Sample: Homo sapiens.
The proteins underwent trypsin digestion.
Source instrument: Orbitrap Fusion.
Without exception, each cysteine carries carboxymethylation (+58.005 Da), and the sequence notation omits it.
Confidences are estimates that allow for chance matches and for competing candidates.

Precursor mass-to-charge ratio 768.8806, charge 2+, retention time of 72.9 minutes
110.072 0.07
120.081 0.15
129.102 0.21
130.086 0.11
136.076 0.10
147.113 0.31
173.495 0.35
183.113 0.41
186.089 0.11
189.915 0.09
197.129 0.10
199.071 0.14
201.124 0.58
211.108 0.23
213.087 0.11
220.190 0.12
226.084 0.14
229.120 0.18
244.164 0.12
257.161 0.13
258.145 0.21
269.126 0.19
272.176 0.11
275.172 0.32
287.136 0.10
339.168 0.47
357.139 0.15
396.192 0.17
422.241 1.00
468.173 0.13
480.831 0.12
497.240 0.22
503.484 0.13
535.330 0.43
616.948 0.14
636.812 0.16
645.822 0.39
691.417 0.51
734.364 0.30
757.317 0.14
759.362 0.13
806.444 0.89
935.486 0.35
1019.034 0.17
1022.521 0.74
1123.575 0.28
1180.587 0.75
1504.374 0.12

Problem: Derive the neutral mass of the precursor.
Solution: 1535.747 Da, i.e. (m/z − 1.00728) × 2.

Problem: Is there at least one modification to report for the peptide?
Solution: Yes. Reportable: deamidation on N8.

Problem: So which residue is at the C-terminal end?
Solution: That is lysine (K).

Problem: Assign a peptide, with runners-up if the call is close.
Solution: EVQGTSEN[Deamidated]GVIFQK
Estimated confidence: 99%

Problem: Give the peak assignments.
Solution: {"imm. F": 120.081, "y1-18": 129.102, "y1-17": 130.086, "y1": 147.113, "int QG": 186.089, "a2": 201.124, "b2-18": 211.108, "b2": 229.120, "y2-18": 257.161, "y2-17": 258.145, "int QGT-18": 269.126, "y2": 275.172, "int QGT": 287.136, "b3-18": 339.168, "b4-18": 396.192, "y3": 422.241, "b5-18": 497.240, "y4": 535.330, "y12-18^2": 645.822, "y6": 691.417, "y7": 806.444, "y8": 935.486, "y9": 1022.521, "y10": 1123.575, "y11": 1180.587}